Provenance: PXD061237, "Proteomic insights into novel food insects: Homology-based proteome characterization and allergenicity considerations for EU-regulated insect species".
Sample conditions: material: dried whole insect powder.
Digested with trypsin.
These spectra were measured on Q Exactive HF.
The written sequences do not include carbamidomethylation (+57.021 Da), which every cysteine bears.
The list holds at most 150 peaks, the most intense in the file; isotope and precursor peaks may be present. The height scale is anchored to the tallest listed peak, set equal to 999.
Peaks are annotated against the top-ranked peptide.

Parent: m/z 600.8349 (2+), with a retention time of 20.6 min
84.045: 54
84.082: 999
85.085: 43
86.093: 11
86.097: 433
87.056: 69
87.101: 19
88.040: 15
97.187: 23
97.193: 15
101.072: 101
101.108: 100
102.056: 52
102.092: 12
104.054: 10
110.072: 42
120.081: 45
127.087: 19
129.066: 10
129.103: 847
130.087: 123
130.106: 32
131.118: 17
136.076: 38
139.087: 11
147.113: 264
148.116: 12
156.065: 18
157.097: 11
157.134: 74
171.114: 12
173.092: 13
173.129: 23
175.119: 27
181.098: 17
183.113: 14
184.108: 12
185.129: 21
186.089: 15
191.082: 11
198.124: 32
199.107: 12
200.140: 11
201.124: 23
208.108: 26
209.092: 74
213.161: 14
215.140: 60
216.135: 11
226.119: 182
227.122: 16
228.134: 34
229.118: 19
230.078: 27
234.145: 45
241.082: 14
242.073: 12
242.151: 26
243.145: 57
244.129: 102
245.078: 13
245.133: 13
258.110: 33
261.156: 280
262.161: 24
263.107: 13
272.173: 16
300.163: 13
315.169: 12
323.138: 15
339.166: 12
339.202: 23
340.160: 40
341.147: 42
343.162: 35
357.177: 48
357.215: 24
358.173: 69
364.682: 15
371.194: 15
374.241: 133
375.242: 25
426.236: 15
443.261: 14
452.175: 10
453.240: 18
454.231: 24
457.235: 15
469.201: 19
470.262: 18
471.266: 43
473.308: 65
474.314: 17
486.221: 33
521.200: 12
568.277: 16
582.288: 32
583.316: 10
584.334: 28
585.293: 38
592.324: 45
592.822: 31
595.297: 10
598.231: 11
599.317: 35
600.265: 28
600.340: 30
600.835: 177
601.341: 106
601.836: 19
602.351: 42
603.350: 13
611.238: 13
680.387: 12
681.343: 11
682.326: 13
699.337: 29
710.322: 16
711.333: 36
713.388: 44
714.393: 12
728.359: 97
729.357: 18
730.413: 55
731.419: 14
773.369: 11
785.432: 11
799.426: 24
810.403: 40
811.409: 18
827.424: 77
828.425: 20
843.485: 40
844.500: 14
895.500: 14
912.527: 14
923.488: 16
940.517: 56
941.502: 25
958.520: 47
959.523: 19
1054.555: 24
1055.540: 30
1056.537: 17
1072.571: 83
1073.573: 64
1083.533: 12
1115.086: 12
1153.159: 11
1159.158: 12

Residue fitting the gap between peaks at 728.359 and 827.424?
With a residue mass of 99.068, valine (V) matches the gap of 99.065.

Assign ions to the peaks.
147.113 (y1+) | 261.156 (y2+) | 374.241 (y3+) | 473.308 (y4+) | 730.413 (y6+) | 843.485 (y7+) | 958.520 (y8+) | 1072.571 (y9+) | 243.145 (b2+) | 358.173 (b3+) | 471.266 (b4+) | 300.163 (b5++) | 728.359 (b6+) | 364.682 (b6++) | 827.424 (b7+) | 940.517 (b8+) | 1054.555 (b9+) | 129.103 (y1-H2O+) | 130.087 (y1-NH3+) | 244.129 (y2-NH3+) | 357.215 (y3-NH3+) | 584.334 (y5-H2O+) | 713.388 (y6-NH3+) | 941.502 (y8-NH3+) | 1055.540 (y9-NH3+) | 226.119 (b2-NH3+) | 340.160 (b3-H2O+) | 341.147 (b3-NH3+) | 453.240 (b4-H2O+) | 454.231 (b4-NH3+) | 582.288 (b5-NH3+) | 711.333 (b6-NH3+) | 810.403 (b7-NH3+) | 923.488 (b8-NH3+) | 101.108 (a1+) | 443.261 (a4+) | 592.324 (precursor-NH3++) | 600.835 (precursor++) | 200.140 (LN-CO internal) | 201.124 (DI-CO internal) | 213.161 (VL internal) | 228.134 (LN internal) | 229.118 (DI internal) | 230.078 (ND internal) | 242.151 (IQ internal) | 258.110 (QE internal) | 343.162 (NDI internal) | 357.177 (DIQ internal) | 371.194 (IQE internal) | 470.262 (IQEV internal) | 486.221 (DIQE internal) | 84.045 (E-H2O immonium) | 84.082 (K-NH3 immonium) | 86.097 (L/I immonium) | 87.056 (N immonium) | 88.040 (D immonium) | 101.072 (Q immonium) | 102.056 (E immonium) | 85.085 (K-NH3 immonium isotope) | 87.101 (L/I immonium isotope) | 130.106 (y1-H2O+ isotope) | 148.116 (y1+ isotope) | 227.122 (b2-NH3+ isotope) | 245.133 (y2-NH3+ isotope) | 262.161 (y2+ isotope) | 375.242 (y3+ isotope) | 474.314 (y4+ isotope) | 592.822 (precursor-NH3++ isotope) | 601.341 (precursor++ isotope) | 714.393 (y6-NH3+ isotope) | 729.357 (b6+ isotope) | 731.419 (y6+ isotope) | 811.409 (b7-NH3+ isotope) | 828.425 (b7+ isotope) | 959.523 (y8+ isotope) | 1056.537 (y9-NH3+ isotope) | 1073.573 (y9+ isotope)

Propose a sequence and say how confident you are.
KNDIQEVLNK
Est. probability: 0.99
Other candidates: -

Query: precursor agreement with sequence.
The calculated m/z is 600.8328, so the error is +3.5 ppm.

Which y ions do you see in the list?
y1, y2, y3, y4, y6, y7, y8 and y9.